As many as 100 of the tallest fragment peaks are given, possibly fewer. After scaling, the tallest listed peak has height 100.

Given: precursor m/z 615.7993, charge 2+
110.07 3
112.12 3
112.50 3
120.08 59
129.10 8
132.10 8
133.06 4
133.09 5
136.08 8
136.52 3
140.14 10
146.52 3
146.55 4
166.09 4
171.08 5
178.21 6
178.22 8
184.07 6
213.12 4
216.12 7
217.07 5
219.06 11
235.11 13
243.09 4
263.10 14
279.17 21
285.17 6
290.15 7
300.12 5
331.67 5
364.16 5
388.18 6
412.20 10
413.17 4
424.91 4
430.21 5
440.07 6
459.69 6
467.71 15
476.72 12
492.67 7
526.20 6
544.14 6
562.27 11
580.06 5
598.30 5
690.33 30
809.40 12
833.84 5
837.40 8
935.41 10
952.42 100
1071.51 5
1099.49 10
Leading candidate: QRNYQFDFL [confident]
PTMs: none | Molecular formula: C57H79N15O16 | Calculated mass: 1229.5829 Da | Bond coverage: 6 of 8 | Protein match: Splicing factor 3A subunit 1 (SF3A1, Q15459) | Stretches of unproven order: Q1-R2, N3-Y4
Labelled peaks: imm F at 120.08 | y1 at 132.10 | imm Y at 136.08 | int. FD-CO at 235.11 | int. FD at 263.10 | y2 at 279.17 | b2 at 285.17 | b7-H2O^2 at 467.71 | b7^2 at 476.72 | b4 at 562.27 | b5 at 690.33 | a6 at 809.40 | b6 at 837.40 | b7-NH3 at 935.41 | b7 at 952.42 | b8 at 1099.49

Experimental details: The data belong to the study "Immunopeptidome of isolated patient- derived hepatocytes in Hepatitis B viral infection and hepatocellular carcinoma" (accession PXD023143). The biological source of the sample is Homo sapiens. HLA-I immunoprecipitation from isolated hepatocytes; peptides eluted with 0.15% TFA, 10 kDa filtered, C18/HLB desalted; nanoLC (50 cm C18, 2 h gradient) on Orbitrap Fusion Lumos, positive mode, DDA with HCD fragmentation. Experimental condition: extract: HLA-I bound peptides (immunoprecipitation). Digestion protocol: none (no protease). Recorded with HCD fragmentation (instrument: Orbitrap Fusion Lumos).